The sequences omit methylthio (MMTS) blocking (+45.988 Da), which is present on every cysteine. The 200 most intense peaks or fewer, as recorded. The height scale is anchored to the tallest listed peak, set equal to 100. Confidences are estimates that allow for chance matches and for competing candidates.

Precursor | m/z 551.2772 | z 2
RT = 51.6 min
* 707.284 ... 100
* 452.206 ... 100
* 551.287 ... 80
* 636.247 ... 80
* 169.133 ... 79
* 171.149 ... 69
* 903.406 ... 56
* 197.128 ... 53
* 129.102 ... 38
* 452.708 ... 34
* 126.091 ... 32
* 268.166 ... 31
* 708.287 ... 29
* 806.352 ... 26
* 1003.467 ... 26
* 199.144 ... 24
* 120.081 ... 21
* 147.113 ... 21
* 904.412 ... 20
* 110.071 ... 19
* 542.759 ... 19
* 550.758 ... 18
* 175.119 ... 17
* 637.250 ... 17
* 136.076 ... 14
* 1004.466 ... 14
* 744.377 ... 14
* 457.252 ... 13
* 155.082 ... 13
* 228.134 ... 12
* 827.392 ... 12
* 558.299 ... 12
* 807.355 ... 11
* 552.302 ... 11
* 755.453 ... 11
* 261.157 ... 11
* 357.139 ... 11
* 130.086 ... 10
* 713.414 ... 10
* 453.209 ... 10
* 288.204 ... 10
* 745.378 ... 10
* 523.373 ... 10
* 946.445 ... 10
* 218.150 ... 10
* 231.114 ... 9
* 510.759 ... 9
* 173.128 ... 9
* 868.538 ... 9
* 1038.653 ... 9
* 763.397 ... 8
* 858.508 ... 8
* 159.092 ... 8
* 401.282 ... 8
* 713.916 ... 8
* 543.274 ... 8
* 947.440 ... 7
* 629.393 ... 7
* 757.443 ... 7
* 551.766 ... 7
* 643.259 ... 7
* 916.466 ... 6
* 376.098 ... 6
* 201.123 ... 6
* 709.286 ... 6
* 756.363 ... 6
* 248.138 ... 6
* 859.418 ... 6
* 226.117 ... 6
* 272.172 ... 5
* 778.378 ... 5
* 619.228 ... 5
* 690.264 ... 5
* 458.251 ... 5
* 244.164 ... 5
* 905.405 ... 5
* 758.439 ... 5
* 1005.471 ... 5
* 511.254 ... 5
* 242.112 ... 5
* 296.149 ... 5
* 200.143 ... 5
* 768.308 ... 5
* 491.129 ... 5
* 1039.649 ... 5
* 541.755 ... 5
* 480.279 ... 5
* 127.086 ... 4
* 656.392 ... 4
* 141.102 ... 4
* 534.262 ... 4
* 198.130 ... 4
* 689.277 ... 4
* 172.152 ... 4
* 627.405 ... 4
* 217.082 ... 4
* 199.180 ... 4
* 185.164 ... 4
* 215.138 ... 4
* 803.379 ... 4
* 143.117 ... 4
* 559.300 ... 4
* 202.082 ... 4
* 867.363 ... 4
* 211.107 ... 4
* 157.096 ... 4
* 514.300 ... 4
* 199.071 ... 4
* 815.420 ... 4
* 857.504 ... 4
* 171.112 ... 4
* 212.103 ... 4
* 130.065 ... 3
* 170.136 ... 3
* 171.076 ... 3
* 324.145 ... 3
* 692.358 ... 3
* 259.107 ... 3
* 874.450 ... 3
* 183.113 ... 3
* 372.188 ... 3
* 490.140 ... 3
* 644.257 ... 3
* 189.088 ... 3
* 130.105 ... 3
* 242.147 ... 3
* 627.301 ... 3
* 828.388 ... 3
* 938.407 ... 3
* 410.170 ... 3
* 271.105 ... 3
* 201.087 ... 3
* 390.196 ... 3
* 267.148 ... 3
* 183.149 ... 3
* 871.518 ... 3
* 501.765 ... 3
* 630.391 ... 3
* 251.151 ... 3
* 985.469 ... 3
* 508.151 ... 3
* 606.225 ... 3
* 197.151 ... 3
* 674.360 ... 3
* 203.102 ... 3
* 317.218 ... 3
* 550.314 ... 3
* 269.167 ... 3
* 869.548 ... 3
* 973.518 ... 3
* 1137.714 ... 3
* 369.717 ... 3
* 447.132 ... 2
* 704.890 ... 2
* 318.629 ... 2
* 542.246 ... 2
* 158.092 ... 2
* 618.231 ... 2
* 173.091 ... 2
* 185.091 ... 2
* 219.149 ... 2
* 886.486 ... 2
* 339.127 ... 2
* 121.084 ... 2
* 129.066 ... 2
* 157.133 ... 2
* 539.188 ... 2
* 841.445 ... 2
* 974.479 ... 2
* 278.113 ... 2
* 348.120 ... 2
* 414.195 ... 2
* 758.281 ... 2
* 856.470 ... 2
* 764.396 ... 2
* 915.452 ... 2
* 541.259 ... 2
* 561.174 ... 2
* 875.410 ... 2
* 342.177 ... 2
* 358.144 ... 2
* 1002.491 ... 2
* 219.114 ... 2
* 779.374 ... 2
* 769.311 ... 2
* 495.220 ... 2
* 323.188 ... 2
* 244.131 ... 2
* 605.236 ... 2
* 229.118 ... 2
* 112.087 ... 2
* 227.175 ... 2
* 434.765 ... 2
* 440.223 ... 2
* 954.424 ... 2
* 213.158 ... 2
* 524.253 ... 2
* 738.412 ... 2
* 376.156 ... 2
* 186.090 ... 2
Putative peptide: VVPVAPCENK (99%)
Elemental formula: C47H80N12O14S2
Precursor error: +3.6 ppm
Matched intensity: 50%
Bonds covered: 7 of 9
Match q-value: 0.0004
Neutral mass: 1100.540 Da
Peaks accounted for:
  147.11 y1
  261.16 y2
  390.20 y3
  636.25 y5
  318.63 y5²⁺
  707.28 y6
  806.35 y7
  903.41 y8
  452.21 y8²⁺
  199.14 b2
  129.10 y1-H2O
  130.09 y1-NH3
  244.13 y2-NH3
  372.19 y3-H2O
  618.23 y5-H2O
  689.28 y6-H2O
  690.26 y6-NH3
  938.41 b9-NH3
  171.15 a2
  542.76 p-NH3²⁺
  143.12 int(VA-CO)
  169.13 int(VP-CO)
  171.11 int(VA)
  197.13 int(VP)
  268.17 int(PVA)
  376.10 int(PCE)
  490.14 int(PCEN)
  643.26 int(PVAPCE)
  130.11 y1-H2O 13C
  170.14 int(VP-CO) 13C
  172.15 a2 13C
  198.13 int(VP) 13C
  269.17 int(PVA) 13C
  452.71 y8²⁺ 13C
  453.21 y8²⁺ 13C2
  637.25 y5 13C
  644.26 int(PVAPCE) 13C
  708.29 y6 13C
  709.29 y6 13C2
  807.36 y7 13C
  904.41 y8 13C

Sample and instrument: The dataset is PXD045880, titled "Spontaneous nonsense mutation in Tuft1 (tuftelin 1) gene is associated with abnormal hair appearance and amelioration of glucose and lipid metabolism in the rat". Sample organism: Rattus norvegicus. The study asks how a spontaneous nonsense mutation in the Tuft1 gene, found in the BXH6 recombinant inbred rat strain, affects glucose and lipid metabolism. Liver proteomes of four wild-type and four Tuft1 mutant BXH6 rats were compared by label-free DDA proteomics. Conditions of this sample: strain: BXH6 recombinant inbred; material: liver; genotype: Tuft1 nonsense mutant. The digestion used trypsin. Tandem mass spectra were obtained on Orbitrap Exploris 480 by means of HCD fragmentation.